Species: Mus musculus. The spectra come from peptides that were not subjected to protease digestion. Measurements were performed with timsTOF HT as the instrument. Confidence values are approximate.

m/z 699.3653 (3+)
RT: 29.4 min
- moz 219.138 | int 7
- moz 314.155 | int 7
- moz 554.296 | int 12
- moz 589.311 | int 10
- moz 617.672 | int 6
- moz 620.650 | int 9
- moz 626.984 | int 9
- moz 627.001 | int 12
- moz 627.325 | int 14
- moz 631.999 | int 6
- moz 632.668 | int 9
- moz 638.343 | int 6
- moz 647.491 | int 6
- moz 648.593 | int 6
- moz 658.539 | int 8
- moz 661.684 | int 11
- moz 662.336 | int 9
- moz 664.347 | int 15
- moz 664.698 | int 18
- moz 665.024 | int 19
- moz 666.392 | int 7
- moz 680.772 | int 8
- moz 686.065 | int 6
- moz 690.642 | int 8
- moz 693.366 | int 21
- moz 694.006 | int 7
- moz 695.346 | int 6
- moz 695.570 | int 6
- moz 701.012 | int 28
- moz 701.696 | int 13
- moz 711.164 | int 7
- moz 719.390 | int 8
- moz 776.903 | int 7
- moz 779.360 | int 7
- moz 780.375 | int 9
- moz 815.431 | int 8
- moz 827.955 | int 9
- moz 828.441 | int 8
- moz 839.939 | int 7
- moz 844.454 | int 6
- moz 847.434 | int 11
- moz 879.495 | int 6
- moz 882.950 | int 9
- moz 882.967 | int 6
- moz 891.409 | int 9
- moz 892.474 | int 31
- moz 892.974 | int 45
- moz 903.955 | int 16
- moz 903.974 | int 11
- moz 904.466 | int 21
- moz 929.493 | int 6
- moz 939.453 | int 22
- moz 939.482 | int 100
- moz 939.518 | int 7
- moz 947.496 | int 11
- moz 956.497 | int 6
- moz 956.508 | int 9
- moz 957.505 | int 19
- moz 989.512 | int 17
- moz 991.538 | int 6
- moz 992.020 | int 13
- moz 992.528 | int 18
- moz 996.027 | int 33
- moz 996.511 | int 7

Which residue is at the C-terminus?
Serine, symbol S.

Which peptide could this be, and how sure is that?
[Acetyl]-AAQESLHVKTPLRDSMALS
Assignment confidence: secure, 99%
Next best: none close

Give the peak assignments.
b17++ at 939.482; y16++ iso1 at 892.974; b18++ at 996.027; y16++ at 892.474; precursor-H2O+++ at 693.366; y18++ iso1 at 992.528; y9+ at 989.512; b16++ at 903.955; y18++ at 992.020; b10++ at 554.296; y17-H2O++ at 947.496; y18+++ at 661.684; y15++ at 827.955; y13-NH3++ at 719.390; y2+ at 219.138; b7+ at 779.360; y17++ at 956.497